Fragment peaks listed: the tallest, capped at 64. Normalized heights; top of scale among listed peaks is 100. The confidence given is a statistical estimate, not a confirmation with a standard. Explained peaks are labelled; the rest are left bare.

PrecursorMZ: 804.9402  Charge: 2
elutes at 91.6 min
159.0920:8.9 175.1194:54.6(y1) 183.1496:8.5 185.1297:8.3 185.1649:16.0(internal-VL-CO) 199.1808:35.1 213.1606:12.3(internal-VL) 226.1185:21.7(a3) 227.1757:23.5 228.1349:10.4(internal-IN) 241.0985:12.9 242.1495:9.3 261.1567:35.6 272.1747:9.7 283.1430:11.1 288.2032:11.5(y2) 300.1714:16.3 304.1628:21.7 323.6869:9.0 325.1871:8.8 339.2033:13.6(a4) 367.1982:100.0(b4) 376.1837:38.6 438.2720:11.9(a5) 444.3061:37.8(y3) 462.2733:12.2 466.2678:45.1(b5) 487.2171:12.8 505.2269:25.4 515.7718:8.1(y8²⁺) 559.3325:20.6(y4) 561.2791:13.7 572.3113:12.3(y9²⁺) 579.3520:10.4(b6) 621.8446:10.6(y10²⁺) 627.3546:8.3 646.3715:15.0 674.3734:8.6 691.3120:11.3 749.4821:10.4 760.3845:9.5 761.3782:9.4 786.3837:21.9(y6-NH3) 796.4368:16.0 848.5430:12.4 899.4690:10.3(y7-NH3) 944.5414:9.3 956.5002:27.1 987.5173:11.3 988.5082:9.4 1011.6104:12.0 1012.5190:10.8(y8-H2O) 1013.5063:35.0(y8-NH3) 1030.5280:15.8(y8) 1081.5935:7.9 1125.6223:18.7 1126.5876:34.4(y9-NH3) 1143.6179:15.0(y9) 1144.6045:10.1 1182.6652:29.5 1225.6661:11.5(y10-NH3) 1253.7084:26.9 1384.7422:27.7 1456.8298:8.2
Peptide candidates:
1. D[Dehydrated]GVLVINIEDDRIR	very likely
Modifications: dehydration on D1; Monoisotopic mass: 1607.8631 Da; Matched intensity: 47%; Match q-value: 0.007; Precursor neutral mass: 1607.866 Da

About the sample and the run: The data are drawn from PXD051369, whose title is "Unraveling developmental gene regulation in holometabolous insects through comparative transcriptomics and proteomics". The sample under study is from Bombyx mori. Recorded for this sample: material: whole animal; time: egg, freshly laid (white); stage: egg. Proteolytic enzyme: trypsin. Instrument used: Orbitrap Exploris 480. Fragmentation used: HCD.